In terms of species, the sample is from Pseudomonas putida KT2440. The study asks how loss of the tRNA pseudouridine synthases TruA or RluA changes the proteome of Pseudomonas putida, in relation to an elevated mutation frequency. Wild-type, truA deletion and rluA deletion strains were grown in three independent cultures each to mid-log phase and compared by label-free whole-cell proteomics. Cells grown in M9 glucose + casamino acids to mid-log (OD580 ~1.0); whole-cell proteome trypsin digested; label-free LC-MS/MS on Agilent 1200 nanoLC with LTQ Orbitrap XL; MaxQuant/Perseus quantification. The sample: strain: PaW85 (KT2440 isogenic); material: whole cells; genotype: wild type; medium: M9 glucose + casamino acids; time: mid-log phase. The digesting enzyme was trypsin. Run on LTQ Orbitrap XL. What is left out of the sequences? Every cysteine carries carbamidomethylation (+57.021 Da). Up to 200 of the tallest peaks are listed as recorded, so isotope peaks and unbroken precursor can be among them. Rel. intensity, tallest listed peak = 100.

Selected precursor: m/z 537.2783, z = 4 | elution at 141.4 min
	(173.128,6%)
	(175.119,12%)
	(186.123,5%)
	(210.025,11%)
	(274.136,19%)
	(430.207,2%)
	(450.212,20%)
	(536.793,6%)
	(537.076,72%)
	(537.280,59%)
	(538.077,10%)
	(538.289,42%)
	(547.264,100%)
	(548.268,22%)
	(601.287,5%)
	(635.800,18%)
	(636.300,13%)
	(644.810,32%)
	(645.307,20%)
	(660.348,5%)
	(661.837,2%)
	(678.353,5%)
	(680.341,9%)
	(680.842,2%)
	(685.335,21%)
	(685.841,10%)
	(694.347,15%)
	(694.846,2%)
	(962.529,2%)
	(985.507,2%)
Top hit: TPALCLHGVHDSVVIPSMGR
Est. probability: 0.90
Molecular formula: C92H152N28O27S2 | Calculated monoisotopic mass: 2145.0823 Da | Precursor mass error: +0.8 ppm | Matched intensity: 68% | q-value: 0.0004 | Measured neutral mass: 2145.084 Da | Order not shown by the fragments: T1-D11, S17-G19
What each peak is:
175.119: y1
274.136: y5^2+
430.207: b12^3+
450.212: y4
537.280: precursor^4+
547.264: y5
548.268: y5 iso1
601.287: b11^2+
635.800: b12-H2O^2+
636.300: b12-H2O^2+ iso1
644.810: b12^2+
645.307: b12^2+ iso1
660.348: y6
685.335: b13-H2O^2+
685.841: b13-H2O^2+ iso1
694.347: b13^2+
694.846: b13^2+ iso1